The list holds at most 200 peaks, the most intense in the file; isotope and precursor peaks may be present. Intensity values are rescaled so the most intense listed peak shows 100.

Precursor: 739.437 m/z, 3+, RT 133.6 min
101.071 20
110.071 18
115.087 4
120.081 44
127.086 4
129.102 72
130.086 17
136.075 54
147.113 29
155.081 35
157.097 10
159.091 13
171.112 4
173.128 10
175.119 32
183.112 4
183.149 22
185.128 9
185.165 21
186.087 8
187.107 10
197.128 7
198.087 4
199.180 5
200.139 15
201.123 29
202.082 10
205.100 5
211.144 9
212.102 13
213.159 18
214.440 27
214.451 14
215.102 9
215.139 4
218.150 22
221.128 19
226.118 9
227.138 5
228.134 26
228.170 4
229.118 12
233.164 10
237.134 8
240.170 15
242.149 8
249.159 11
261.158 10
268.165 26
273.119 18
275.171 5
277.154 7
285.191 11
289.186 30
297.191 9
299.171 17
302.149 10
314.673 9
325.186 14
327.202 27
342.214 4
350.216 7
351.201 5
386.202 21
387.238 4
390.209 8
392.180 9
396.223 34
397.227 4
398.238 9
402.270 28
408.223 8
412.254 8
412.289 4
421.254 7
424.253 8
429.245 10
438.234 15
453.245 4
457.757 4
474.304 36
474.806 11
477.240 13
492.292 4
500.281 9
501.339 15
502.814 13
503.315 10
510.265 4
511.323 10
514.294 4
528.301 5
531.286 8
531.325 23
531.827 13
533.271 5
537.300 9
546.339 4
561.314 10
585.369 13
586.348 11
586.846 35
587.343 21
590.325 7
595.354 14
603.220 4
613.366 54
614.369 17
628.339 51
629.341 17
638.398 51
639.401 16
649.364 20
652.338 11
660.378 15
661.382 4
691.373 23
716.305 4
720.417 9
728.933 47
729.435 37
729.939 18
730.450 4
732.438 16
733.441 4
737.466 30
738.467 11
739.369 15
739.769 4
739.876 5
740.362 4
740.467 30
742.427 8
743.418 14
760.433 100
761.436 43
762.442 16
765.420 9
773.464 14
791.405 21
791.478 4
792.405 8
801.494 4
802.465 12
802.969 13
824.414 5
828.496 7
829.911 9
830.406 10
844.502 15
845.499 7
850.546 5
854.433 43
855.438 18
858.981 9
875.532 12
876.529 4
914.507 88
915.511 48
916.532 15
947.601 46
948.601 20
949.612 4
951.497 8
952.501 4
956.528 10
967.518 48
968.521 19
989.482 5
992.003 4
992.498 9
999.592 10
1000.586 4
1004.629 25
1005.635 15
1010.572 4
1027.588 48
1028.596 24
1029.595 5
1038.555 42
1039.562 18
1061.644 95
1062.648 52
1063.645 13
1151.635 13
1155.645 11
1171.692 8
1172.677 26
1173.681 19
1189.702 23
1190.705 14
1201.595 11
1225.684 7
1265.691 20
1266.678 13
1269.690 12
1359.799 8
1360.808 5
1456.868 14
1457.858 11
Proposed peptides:
* KVNSAIFPGLQGGPLVHVIAAK (0.99)
Backbone bonds with an ion: 20 of 21
Measured neutral mass: 2215.289 Da
Order taken from the database: K1-V2
What each peak is: b7+ (760.43), y11+ (1061.64), b9+ (914.51), y1-H2O+ (129.10), b6+ (613.37), y11+ iso1 (1062.65), y6+ (638.40), b10+ (1027.59), b9+ iso1 (915.51), y15++ (728.93), y9+ (947.60), Imm-F (120.08), b7+ iso1 (761.44), y15++ iso1 (729.44), y9++ (474.30), int. PG (155.08), y12-NH3++ (586.85), int. PGLQ (396.22), y7+ (737.47), y3+ (289.19), y1+ (147.11), y2-NH3+ (201.12), y4+ (402.27), y12-NH3+ (1172.68), int. PGL (268.17), y10+ (1004.63), b10+ iso1 (1028.60), y11++ (531.33), y12+ (1189.70), y2+ (218.15), int. LV-CO (185.17), int. NSAI (386.20), y12-NH3++ iso1 (587.34), Imm-Q (101.07), y9+ iso1 (948.60), y12-NH3+ iso1 (1173.68), Imm-H (110.07), int. LV (213.16), int. NSA (273.12), y15++ iso2 (729.94), y1-NH3+ (130.09), int. GLQ (299.17), b6+ iso1 (614.37), y6+ iso1 (639.40), a7+ (732.44), b7+ iso2 (762.44), y5+ (501.34), y2-H2O+ (200.14), y10+ iso1 (1005.64), y15+ (1456.87), b3-NH3+ (325.19), y12+ iso1 (1190.71), y12++ (595.35), int. GGP (212.10), y10++ (502.81), a6+ (585.37), y11++ iso1 (531.83), y16++ iso1 (802.97), y11+ iso2 (1063.65), y16++ (802.47), b13+ (1269.69), y9++ iso1 (474.81), b11+ (1155.65), y7+ iso1 (738.47), int. FPG (302.15), a10+ (999.59), int. NS (202.08), y10++ iso1 (503.32), int. IF (261.16), int. IF-CO (233.16), b4+ (429.25), y15-NH3++ (720.42), b2-NH3+ (211.14), int. AI (185.13), b5+ (500.28), b7-H2O+ (742.43), int. LQ (242.15), int. QG (186.09), y14+ (1359.80), int. VH (237.13), int. LVH (350.22), int. HVIA (421.25), y8+ (850.55), b10+ iso2 (1029.60), y14+ iso1 (1360.81), b10++ (514.29), int. GL (171.11), int. PGLQG (453.25), int. PG-CO (127.09), a7+ iso1 (733.44), b9++ (457.76), int. PLVHV (546.34), int. PGLQ iso1 (397.23), int. PGLQGG (510.27), y9+ iso2 (949.61), b10-NH3+ (1010.57), b3+ (342.21), b2+ (228.17)

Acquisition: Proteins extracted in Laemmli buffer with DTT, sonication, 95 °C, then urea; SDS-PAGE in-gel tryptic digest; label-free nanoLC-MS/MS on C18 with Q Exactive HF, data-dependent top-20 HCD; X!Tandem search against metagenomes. Proteins were subjected to digestion with trypsin.